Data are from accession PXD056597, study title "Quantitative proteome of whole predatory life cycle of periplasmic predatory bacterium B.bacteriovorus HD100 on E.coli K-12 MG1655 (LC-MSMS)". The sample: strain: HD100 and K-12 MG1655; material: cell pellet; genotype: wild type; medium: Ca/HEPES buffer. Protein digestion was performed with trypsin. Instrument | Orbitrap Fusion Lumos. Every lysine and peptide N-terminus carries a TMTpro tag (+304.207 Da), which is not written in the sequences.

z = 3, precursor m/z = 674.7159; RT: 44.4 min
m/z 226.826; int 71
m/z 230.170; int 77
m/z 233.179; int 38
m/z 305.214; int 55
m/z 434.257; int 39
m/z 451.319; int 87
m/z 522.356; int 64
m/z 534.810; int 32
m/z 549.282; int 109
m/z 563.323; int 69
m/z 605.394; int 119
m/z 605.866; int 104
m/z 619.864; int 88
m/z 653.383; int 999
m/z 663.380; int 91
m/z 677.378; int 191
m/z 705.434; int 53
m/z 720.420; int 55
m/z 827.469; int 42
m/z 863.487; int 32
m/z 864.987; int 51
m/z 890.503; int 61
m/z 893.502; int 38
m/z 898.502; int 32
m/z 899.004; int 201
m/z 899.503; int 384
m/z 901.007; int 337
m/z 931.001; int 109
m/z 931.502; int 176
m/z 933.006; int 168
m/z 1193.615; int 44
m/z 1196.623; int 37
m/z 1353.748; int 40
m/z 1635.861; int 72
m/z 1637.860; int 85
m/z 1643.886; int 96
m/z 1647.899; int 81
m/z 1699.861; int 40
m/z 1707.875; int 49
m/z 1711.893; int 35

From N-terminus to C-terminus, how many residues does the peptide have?
10 residues long.

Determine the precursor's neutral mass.
2021.126 Da, from (m/z − 1.00728) × 3.

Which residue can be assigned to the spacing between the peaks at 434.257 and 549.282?
Spacing 115.025 -> aspartate (D), residue mass 115.027.

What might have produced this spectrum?
EDKSGIDM[Oxidation]AK (almost certain)

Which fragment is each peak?
451.319 (y1+); 522.356 (y2+); 434.257 (b1+); 549.282 (b2+); 534.810 (b4++); 563.323 (b5++); 619.864 (b6++); 1353.748 (b7+); 677.378 (b7++); 605.394 (y3-CH4SO+); 720.420 (y4-CH4SO+); 653.383 (parent-CH4SO+++); 305.214 (tag ion)

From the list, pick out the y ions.
y1 and y2.

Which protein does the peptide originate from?
Large ribosomal subunit protein uL18 (rplR, Q6MJ28), residues 67 to 76.

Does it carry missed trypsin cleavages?
1 found, after K3.